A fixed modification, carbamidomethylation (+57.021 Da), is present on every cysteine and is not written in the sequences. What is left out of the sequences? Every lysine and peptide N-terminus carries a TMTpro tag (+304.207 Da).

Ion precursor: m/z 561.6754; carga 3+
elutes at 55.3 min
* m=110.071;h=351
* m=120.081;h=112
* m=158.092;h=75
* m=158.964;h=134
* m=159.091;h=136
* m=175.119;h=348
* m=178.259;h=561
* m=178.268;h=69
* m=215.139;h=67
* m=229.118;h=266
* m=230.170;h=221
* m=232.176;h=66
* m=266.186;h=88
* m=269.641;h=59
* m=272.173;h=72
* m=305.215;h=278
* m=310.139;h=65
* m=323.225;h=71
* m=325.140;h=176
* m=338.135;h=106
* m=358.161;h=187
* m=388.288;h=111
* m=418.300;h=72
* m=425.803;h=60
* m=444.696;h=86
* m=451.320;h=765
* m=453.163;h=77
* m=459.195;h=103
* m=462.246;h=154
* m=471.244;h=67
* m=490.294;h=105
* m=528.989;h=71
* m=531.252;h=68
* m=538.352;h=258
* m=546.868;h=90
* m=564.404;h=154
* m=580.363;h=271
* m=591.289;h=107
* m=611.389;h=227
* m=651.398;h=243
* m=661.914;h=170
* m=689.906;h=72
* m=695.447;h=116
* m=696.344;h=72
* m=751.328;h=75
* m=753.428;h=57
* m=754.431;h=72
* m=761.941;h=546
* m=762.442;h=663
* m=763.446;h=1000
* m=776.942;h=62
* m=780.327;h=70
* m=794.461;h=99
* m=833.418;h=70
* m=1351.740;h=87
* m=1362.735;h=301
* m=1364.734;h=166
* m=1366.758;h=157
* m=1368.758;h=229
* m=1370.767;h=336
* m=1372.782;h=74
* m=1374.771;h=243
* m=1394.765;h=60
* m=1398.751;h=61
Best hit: LKIEETWR
Confidence in the match: 0.99
Chemical formula: C65[13C]14H129N15[15N]4O20
Explained intensity: 18%
Bond coverage: 6 of 7
From protein: Nesprin-1 (Syne1, Q6ZWR6)
Precursor neutral mass: 1682.004 Da
Order not fixed by the main ion series: I3-E4
Peak labels: 175.119 (y1), 462.246 (y3), 591.289 (y4), 833.418 (y6), 418.300 (b1), 425.803 (b2++), 546.868 (b4++), 611.389 (b5++), 661.914 (b6++), 158.092 (y1-NH3), 538.352 (b4-NH3++), 159.091 (immonium W), 305.215 (whole tag)

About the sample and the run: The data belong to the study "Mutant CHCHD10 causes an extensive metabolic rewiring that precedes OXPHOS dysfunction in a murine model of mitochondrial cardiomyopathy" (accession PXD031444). The sample was prepared from Mus musculus. Conditions of this sample: material: heart. Proteins were proteolysed with trypsin. Fragmentation by HCD; spectra measured on Orbitrap Fusion Lumos.